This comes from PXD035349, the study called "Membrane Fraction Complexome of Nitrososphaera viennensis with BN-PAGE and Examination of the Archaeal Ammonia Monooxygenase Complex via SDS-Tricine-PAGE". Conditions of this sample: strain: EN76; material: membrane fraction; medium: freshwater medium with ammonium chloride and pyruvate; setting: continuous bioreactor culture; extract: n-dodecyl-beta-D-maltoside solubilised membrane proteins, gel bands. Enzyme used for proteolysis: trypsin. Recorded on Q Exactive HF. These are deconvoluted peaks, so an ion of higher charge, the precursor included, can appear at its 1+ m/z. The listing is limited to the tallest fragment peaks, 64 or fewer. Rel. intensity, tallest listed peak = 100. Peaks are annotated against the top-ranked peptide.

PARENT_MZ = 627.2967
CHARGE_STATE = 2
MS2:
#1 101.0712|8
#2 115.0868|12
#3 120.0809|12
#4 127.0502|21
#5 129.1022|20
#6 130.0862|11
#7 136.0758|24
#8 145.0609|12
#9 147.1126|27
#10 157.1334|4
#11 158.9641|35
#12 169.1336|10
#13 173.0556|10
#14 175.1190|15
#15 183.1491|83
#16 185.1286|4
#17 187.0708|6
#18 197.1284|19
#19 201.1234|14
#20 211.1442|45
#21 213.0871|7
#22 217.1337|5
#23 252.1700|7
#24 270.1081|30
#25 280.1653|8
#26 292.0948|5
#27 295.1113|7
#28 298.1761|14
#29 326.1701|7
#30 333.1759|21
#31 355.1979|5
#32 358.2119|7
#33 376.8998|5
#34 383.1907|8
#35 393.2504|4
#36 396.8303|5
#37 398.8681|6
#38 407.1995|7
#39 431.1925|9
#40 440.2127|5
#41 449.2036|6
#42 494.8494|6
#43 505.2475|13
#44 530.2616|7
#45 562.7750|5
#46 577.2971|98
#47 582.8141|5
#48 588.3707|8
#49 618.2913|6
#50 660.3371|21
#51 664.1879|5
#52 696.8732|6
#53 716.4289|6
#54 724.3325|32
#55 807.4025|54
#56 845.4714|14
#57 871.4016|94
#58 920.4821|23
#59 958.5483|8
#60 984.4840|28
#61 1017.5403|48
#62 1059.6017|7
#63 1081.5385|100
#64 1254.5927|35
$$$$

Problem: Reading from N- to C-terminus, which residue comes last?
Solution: Lysine, written K.

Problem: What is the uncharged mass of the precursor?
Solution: The calculation (m/z − 1.00728) × 2 returns 1252.579 Da.

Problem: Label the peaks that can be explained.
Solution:
147.1126  y1 +K
333.1759  y3 +GE
577.2971  y5 +PF
724.3325  y6 +M(+15.99)
871.4016  y7 +F
984.4840  y8 +L
1081.5385  y9 +P
173.0556  b2 +GD
270.1081  b3 +P
383.1907  b4 +L
530.2616  b5 +F
129.1022  y1-H2O
130.0862  y1-NH3
660.3371  y6-CH4SO
807.4025  y7-CH4SO
920.4821  y8-CH4SO
1017.5403  y9-CH4SO
145.0609  a2
355.1979  a4
618.2913  prec-H2O^2+
183.1491  PL-CO internal
187.0708  GE internal
211.1442  PL internal
213.0871  DP internal
295.1113  FM(+15.99) internal
326.1701  DPL internal
358.2119  PLF internal
431.1925  PFGE internal
505.2475  PLFM(+15.99) internal
120.0809  immonium F

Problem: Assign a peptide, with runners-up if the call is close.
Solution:
1. GDPLFM(+15.99)PFGEK | 0.99